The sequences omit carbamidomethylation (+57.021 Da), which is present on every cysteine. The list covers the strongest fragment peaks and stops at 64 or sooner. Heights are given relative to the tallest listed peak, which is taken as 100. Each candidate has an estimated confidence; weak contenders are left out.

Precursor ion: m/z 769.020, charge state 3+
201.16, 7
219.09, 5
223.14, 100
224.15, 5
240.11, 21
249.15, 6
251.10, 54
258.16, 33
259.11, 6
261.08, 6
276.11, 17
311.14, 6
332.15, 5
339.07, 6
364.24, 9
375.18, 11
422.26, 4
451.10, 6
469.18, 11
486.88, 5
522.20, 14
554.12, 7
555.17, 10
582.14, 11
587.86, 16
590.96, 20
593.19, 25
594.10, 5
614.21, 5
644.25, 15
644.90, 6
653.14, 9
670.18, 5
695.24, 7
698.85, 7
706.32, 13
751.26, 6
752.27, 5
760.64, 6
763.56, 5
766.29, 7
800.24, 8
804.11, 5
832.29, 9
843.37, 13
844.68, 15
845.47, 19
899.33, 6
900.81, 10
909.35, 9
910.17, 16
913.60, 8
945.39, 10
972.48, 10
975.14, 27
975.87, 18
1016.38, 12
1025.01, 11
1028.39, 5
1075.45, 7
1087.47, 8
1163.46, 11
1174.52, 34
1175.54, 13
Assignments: [(590.96, "y10(2+)"), (698.85, "y12(2+) +TD"), (763.56, "y13(2+) +E"), (844.68, "y14(2+) +Y"), (975.14, "y16(2+) +ME"), (258.16, "b3 +GVT"), (614.21, "y5-NH3"), (240.11, "b3-H2O"), (909.35, "b8 or y15(2+)")]
Assignment: GVTVMEYETDYSEAVNEGRR
ID confidence: high
PTMs: none; Elemental formula: C96H149N27O37S; Bond coverage: 6 of 19; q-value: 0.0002; Neutral mass: 2304.038 Da; Order not shown by the fragments: G1-T3, M5-E6, T9-D10, Y11-R20

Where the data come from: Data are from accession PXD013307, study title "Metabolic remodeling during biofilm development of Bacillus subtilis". Taxonomy: Bacillus subtilis subsp. subtilis NCIB 3610 = ATCC 6051 = DSM 10. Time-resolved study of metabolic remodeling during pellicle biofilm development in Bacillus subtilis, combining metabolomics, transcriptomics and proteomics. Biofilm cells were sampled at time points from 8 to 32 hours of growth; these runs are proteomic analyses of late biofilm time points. Sample details: strain: NCIB 3610; material: pellicle biofilm cells; time: 32 h. Proteolytic enzyme: trypsin. Precursors were fragmented using HCD. Expect fragment mass errors of up to 0.5 m/z.